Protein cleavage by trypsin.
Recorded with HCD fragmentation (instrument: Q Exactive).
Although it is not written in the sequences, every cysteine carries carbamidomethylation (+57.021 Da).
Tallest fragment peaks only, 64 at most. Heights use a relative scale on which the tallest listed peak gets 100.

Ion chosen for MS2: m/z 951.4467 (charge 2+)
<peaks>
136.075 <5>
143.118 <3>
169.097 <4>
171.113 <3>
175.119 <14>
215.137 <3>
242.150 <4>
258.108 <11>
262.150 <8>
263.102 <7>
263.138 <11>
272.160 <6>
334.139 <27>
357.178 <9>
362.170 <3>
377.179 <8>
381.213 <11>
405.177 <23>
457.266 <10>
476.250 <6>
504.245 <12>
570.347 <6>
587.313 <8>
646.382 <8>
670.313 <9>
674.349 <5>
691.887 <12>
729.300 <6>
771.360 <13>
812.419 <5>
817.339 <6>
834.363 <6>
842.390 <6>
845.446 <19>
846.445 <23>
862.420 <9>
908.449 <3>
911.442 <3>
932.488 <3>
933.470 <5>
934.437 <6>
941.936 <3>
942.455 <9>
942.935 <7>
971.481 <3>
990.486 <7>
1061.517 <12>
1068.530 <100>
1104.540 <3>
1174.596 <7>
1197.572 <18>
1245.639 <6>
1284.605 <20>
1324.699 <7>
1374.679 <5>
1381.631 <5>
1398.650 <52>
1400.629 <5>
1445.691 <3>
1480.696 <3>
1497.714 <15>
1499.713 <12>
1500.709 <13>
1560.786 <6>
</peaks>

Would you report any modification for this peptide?
No, nothing to report.

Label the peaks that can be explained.
175.119: y1
670.313: y6
771.360: y7
971.481: y9
1068.530: y10
1197.572: y11
1284.605: y12
1398.650: y13
1497.714: y14
263.102: b2
334.139: b3
405.177: b4
504.245: b5
834.363: b8
1381.631: y13-17
1480.696: y14-17
817.339: b8-17
377.179: a4
476.250: a5
942.935: precursor-17^2+
143.118: AV-28 internal
171.113: AV internal
215.137: LT internal
242.150: AAV internal
258.108: DAA internal
272.160: LTG internal
357.178: DAAV internal
136.075: Y immonium

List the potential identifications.
FDAAVNSEPSLTGTSSYR
Match confidence: firm

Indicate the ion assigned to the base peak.
That peak, m/z 1068.530, is y10: the last 10 residues (PSLTGTSSYR), charge 1+.

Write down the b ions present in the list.
b2, b3, b4, b5 and b8.

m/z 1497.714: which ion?
The identity of the m/z 1497.714 peak is y14: the last 14 residues (VNSEPSLTGTSSYR), charge 1+.

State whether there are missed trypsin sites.
Zero.